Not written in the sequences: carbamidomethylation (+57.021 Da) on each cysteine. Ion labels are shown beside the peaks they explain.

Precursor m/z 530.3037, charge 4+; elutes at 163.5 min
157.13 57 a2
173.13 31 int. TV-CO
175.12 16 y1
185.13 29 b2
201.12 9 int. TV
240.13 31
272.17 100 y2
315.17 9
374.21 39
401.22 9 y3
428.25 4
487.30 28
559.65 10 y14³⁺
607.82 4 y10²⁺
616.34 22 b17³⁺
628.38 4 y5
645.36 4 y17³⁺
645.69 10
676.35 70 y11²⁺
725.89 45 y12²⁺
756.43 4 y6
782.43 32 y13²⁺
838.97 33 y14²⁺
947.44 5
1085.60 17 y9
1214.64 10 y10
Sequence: LAGTVLLVHETLDQVKEPR
Confidence in the match: 0.99
Competing matches: none
Mods: none | Monoisotopic mass: 2117.1845 Da | Error: +0.6 ppm | Intensity explained: 80% | Cleavages seen: 12 of 18 | From protein: DUF1329 domain-containing protein (PP_0766, Q88PT2) | Residues: 235-253 | Organism: Pseudomonas putida | Observed mass: 2117.186 Da | Order not shown by the fragments: L1-A2, G3-V5, T11-D13, V15-K16

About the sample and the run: Sample source (organism): Pseudomonas putida KT2440. Proteolytic enzyme: trypsin. What were the spectra measured on? LTQ Orbitrap XL.